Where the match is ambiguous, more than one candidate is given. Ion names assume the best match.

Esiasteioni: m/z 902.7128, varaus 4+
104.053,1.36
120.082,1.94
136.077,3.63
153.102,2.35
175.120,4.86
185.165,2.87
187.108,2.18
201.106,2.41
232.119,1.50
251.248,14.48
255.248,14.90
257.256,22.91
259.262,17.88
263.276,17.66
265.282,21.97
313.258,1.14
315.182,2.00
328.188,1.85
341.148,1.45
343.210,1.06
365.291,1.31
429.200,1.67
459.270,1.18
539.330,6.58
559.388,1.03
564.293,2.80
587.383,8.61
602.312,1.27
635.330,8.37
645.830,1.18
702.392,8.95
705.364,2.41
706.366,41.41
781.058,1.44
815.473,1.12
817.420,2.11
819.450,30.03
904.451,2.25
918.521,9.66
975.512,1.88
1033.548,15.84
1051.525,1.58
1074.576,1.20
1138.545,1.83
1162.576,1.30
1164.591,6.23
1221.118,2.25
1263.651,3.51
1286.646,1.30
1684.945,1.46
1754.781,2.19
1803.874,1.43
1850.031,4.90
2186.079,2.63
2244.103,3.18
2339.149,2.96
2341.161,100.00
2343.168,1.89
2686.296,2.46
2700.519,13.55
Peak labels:
mz,ion
175.120,y1
539.330,y5
702.392,y6
817.420,y7
904.451,y8
1051.525,y9
1138.545,y10
1754.781,y15
2244.103,y17
564.293,b3
635.330,b4
706.366,b5
819.450,b6
918.521,b7
1033.548,b8
1164.591,b9
328.188,internal-IVD
587.383,internal-GK[+304.2071]P
104.053,M immonium
120.082,F immonium
136.077,Y immonium
Candidate sequences:
1. [+304.2071]-SGDAAIVDMLSGK[+304.2071]PMC[+57.0215]VESFSDYPPLGR (confidence 60%)
2. [+304.2071]-SGDAAIVDMVPGK[+304.2071]PMYVESFSDYPPLGR picked at isotope +1 (confidence 40%)

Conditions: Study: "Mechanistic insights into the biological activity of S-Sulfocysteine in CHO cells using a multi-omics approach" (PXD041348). The sample analysed here came from Cricetulus griseus. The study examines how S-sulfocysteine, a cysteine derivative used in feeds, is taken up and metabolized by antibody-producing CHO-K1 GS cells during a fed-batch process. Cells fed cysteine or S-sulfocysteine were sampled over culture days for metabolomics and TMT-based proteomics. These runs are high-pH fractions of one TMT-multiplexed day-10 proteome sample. Protease: trypsin. Instrument = timsTOF Pro.